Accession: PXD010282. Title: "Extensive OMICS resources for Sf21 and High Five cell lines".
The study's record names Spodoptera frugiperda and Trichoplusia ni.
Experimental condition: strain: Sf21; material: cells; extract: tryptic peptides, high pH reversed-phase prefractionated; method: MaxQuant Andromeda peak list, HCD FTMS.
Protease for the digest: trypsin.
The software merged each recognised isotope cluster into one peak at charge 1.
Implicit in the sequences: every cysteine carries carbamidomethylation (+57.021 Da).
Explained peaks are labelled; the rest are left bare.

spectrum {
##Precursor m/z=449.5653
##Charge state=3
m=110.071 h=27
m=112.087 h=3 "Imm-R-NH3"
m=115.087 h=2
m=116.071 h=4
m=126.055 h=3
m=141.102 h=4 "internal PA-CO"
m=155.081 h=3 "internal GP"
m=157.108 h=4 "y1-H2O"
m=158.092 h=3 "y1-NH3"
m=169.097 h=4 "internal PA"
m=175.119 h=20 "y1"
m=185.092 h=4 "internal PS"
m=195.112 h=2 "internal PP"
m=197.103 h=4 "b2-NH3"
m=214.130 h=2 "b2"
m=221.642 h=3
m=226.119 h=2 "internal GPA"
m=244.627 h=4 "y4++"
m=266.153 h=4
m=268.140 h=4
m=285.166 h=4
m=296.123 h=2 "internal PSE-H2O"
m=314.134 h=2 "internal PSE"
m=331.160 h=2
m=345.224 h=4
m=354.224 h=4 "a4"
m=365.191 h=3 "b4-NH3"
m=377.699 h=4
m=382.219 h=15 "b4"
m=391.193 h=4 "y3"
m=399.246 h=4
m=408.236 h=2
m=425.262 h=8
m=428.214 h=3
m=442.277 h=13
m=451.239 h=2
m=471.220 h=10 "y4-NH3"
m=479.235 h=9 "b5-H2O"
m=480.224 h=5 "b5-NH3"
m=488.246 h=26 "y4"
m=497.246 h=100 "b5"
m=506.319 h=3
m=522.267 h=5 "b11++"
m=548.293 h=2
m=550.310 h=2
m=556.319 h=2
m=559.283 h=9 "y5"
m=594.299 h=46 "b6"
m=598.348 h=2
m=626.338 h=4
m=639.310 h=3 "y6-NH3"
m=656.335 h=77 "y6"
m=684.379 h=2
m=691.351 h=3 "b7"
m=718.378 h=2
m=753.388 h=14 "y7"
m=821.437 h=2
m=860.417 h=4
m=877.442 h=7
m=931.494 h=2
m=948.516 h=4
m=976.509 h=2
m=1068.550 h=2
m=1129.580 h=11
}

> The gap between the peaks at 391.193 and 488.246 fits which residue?
Gap of 97.053 observed, consistent with residue mass 97.053 for proline (P).

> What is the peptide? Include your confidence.
RGPADPPPAPSER [0.99]